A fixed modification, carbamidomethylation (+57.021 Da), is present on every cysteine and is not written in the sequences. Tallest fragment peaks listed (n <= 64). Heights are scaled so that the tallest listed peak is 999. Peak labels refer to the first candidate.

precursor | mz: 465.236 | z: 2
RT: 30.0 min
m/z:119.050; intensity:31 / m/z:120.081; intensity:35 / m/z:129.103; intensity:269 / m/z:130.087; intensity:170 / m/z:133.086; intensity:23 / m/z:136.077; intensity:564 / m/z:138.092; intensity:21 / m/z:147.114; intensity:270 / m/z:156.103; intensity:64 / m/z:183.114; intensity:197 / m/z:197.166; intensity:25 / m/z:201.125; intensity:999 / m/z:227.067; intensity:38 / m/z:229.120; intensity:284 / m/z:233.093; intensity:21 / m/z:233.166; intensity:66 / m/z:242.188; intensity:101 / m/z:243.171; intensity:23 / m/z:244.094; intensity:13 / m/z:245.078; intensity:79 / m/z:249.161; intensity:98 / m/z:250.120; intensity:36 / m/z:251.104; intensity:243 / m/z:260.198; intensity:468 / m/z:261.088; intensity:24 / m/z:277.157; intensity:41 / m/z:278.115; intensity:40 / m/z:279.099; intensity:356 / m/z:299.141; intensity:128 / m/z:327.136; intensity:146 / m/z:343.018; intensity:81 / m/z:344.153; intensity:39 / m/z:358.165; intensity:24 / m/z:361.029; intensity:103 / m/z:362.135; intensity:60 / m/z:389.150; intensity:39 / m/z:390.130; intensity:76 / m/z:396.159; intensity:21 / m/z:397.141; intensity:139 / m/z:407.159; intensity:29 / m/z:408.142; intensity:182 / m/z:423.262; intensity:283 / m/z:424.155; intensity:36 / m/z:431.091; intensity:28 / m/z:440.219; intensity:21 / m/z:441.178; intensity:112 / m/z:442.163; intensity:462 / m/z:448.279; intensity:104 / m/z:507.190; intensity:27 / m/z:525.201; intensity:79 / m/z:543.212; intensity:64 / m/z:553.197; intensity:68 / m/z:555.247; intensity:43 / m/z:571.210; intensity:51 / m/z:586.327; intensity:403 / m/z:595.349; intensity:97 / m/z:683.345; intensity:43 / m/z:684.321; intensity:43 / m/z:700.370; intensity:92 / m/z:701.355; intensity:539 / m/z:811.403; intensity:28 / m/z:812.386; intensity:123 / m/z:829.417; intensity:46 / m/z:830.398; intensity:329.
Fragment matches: y1 = 147.114, y2 = 260.198, y3 = 423.262, y4 = 586.327, y5 = 701.355, y6 = 830.398, b2 = 229.120, y1-H2O = 129.103, y1-NH3 = 130.087, y2-H2O = 242.188, y2-NH3 = 243.171, y6-H2O = 812.386, a2 = 201.125, EN[Deamidated]-H2O internal = 227.067, EN[Deamidated] internal = 245.078, YL-CO internal = 249.161, N[Deamidated]Y-CO internal = 251.104, YL internal = 277.157, N[Deamidated]Y internal = 279.099, YY-CO internal = 299.141, YY internal = 327.136, EN[Deamidated]Y-H2O internal = 390.130, EN[Deamidated]Y internal = 408.142, YYL internal = 440.219, N[Deamidated]YY internal = 442.163, N[Deamidated]YYL internal = 555.247, EN[Deamidated]YY internal = 571.210, imm(Y) = 136.077
First choice: VEN[Deamidated]YYLK
ID confidence: confident
Could also be: none close
Modified residues: deamidation on N3
Elemental formula: C44H64N8O14
Protein match: Raftlin-2 (RFTN2, Q52LD8)
Position in protein: 66-72
Observed mass: 928.457 Da

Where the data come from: Species of origin: Homo sapiens. The digest was prepared with trypsin. Tandem mass spectra were obtained by HCD.